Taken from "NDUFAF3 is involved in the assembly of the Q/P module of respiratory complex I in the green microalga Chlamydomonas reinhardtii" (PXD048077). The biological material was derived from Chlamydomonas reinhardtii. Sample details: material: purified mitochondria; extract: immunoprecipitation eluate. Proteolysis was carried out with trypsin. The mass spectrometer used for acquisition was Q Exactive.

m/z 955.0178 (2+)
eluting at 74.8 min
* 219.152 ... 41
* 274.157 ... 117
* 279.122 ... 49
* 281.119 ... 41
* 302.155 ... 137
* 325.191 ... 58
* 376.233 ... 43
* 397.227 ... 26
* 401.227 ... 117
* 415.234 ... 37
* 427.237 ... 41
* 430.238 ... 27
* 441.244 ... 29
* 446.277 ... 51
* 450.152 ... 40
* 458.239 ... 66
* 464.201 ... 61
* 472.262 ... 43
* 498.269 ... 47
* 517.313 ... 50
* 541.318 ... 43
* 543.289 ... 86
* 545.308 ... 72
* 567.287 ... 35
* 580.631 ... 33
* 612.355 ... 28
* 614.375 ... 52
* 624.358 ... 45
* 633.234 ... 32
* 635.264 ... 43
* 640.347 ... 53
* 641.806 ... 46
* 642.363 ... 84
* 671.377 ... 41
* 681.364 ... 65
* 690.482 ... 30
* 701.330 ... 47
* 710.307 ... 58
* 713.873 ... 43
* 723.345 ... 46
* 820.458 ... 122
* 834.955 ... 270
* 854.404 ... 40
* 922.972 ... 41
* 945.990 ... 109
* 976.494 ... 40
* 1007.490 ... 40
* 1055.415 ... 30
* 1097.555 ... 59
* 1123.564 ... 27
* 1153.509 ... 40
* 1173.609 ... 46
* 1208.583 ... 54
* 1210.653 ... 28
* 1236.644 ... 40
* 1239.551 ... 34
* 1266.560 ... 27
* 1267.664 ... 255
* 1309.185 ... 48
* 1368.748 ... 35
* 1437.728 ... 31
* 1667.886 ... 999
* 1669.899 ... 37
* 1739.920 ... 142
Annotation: 458.24 is int(PGFVG), 543.29 is b6, 624.36 is b7-H2O, 642.36 is b7, 681.36 is b8-H2O, 820.46 is y7, 1097.56 is y9, 1210.65 is y10, 1236.64 is b12, 1267.66 is y11, 1667.89 is y15
Call: LGAPGFVGLNYFQSLTPK
Chance of being right: 0.90
Other possibilities: none
Molecular formula: C91H137N21O24
Calculated monoisotopic mass: 1908.0145 Da
Error: +3.4 ppm
Bond coverage: 7 of 17
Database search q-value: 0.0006
Source protein: Uncharacterized protein (CHLRE_10g424450v5, A8ICB0)
Taxon: Chlamydomonas reinhardtii
Measured neutral mass: 1908.021 Da
Residues whose order the peaks leave open: L1-A3, P4-F6, N10-Y11, Q13-K18